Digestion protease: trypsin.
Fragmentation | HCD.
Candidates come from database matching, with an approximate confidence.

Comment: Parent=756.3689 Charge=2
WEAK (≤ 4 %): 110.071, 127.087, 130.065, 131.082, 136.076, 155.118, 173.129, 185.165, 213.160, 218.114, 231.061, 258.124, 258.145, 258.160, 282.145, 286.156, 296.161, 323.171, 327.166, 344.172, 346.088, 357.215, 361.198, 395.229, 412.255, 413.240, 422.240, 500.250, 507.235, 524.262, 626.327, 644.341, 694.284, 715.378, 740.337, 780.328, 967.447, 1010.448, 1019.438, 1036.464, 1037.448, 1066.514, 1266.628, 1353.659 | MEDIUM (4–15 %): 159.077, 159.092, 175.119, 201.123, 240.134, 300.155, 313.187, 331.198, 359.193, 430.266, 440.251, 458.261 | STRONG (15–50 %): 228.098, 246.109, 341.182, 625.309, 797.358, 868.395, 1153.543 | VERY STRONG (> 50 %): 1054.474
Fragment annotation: 131.08 is a2, 136.08 is imm(Y), 159.08 is b2, 159.09 is imm(W), 173.13 is internal-SL-CO, 175.12 is y1, 185.17 is internal-LV-CO, 201.12 is internal-SL, 213.16 is internal-LV, 218.11 is a3, 228.10 is b3-H2O, 240.13 is internal-GSL-H2O, 246.11 is b3, 258.12 is internal-WA, 258.15 is internal-GSL, 258.16 is internal-VW-CO, 286.16 is internal-VW, 331.20 is a4, 341.18 is b4-H2O, 344.17 is y2-NH3, 357.22 is internal-GSLV, 359.19 is b4, 361.20 is y2, 430.27 is a5, 440.25 is b5-H2O, 458.26 is b5, 507.24 is y3-NH3, 524.26 is y3, 625.31 is y4, 626.33 is b6-H2O, 644.34 is b6, 715.38 is b7, 740.34 is y5, 780.33 is y6-NH3, 797.36 is y6, 868.40 is y7, 1036.46 is y8-H2O, 1037.45 is y8-NH3, 1054.47 is y8, 1153.54 is y9, 1266.63 is y10, 1353.66 is y11
Top candidate: TGSLVWAGDTYWR (secure)
Chemical formula: C70H98N18O20; Theoretical neutral mass: 1510.7205 Da; Bond coverage: 11 of 12; Residues the ladder does not order: T1-G2